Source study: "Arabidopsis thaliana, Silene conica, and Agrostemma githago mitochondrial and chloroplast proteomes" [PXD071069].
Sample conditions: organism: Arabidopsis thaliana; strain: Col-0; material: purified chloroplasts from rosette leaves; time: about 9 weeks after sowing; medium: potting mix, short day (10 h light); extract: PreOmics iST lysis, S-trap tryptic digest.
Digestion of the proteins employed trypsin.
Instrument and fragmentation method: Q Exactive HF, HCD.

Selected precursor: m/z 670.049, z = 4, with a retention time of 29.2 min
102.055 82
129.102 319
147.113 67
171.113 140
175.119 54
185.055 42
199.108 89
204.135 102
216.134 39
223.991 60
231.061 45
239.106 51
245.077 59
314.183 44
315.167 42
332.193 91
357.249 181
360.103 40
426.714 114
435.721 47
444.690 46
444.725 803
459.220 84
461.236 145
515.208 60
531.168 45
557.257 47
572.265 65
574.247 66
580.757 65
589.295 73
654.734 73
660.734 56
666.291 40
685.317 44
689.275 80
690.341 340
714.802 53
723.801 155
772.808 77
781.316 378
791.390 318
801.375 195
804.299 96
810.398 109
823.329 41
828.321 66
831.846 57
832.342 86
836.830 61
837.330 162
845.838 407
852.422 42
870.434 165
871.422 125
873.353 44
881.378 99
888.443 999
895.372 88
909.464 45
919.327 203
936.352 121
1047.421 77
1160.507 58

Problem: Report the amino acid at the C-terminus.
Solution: Lysine, written K.

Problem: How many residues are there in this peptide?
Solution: Length: 24 residues.

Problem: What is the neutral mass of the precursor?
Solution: By the relation M = (m/z − 1.00728) × 4, M is 2676.167 Da.

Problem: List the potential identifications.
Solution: KSQDDDDDKLGNDDEVPTTQEQGK (99%)

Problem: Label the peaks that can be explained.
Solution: imm. E at 102.055 | y1-H2O at 129.102 | y1 at 147.113 | LG internal at 171.113 | b2-NH3 at 199.108 | y2 at 204.135 | b2 at 216.134 | DD internal at 231.061 | DE internal at 245.077 | y3-H2O at 314.183 | y3-NH3 at 315.167 | y3 at 332.193 | DDE internal at 360.103 | y8-H2O^2 at 435.721 | y8^2 at 444.725 | b4 at 459.220 | y4 at 461.236 | b9-H2O^2 at 515.208 | PTTQE internal at 557.257 | y5-NH3 at 572.265 | b5 at 574.247 | b10^2 at 580.757 | y5 at 589.295 | b12^2 at 666.291 | PTTQEQ internal at 685.317 | b6 at 689.275 | y6 at 690.341 | b13-H2O^2 at 714.802 | b13^2 at 723.801 | b14-NH3^2 at 772.808 | b14^2 at 781.316 | y7 at 791.390 | b7 at 804.299 | b15-H2O^2 at 836.830 | b15-NH3^2 at 837.330 | b15^2 at 845.838 | y8-H2O at 870.434 | y8-NH3 at 871.422 | y8 at 888.443 | b16^2 at 895.372 | b8 at 919.327 | b9 at 1047.421 | b10 at 1160.507